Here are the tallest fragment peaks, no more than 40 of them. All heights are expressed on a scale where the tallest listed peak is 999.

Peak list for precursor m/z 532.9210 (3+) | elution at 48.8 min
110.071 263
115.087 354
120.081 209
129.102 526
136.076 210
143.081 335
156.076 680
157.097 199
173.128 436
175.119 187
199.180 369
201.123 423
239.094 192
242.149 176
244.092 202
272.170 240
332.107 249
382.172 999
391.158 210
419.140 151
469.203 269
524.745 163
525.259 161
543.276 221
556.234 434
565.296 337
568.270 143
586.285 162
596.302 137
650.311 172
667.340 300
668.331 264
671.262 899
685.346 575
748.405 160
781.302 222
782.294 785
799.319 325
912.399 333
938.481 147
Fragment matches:
mz,ion
156.076,y1+ +H
382.172,y3+ +PE
469.203,y4+ +S
556.234,y5+ +S
671.262,y6+ +D
799.319,y7+ +Q
912.399,y8+ +L
143.081,b2+ +AA
586.285,b6+
685.346,b7+ +V
781.302,y7-H2O+
782.294,y7-NH3+
391.158,y7-H2O++
568.270,b6-H2O+
667.340,b7-H2O+
115.087,a2+
173.128,internal-SI-CO
201.123,internal-SI
242.149,internal-LQ
244.092,internal-EN
110.071,imm. H
Possible identities:
#1 AASIENVLQDSSPEH (0.99)
Molecular formula: C66H105N19O27
Calculated mass: 1595.7427 Da
Precursor error: -1.0 ppm
Matched intensity: 67%
Bonds covered: 9 of 14
Species: Homo sapiens
Observed mass: 1595.741 Da
Stretches of unproven order: S3-N6, P13-E14

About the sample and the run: Source organism: Homo sapiens. Peptides were fragmented with HCD.